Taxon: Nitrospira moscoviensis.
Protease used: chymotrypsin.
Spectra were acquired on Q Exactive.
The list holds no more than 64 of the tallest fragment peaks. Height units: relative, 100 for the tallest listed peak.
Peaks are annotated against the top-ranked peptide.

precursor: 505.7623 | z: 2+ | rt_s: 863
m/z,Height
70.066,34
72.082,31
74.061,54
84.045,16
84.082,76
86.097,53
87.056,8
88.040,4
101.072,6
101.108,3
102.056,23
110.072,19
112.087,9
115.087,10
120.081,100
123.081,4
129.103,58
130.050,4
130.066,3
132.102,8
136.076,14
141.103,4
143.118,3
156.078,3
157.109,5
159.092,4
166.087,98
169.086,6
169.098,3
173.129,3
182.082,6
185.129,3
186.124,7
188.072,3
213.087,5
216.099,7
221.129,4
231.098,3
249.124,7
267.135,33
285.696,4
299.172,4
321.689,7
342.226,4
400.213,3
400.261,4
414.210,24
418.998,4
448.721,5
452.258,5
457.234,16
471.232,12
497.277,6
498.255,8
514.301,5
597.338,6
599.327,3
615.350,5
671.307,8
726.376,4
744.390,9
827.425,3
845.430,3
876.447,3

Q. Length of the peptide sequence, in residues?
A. Length: 9 residues.

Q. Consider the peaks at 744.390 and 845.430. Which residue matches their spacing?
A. Gap: 101.040 | Match: threonine (T) | Residue mass: 101.048

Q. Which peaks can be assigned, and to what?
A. y1 = 166.09, y2 = 267.14, b2 = 186.12, b4 = 400.26, b5 = 514.30, b6 = 615.35, b7 = 744.39, b8 = 845.43, y2-H2O = 249.12, b2-NH3 = 169.10, b5-NH3 = 497.28, b6-H2O = 597.34, b6-H2O^2 = 299.17, b7-H2O = 726.38, b8-H2O = 827.43, a1 = 101.11, internal-TE-H2O = 213.09, internal-NT = 216.10, internal-TE = 231.10, immonium T = 74.06, immonium E-H2O = 84.05, immonium K-NH3 = 84.08, immonium L/I = 86.10, immonium N = 87.06, immonium E = 102.06, immonium F = 120.08

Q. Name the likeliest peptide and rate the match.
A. KGTLNTETF (99%)

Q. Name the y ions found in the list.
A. y1 and y2.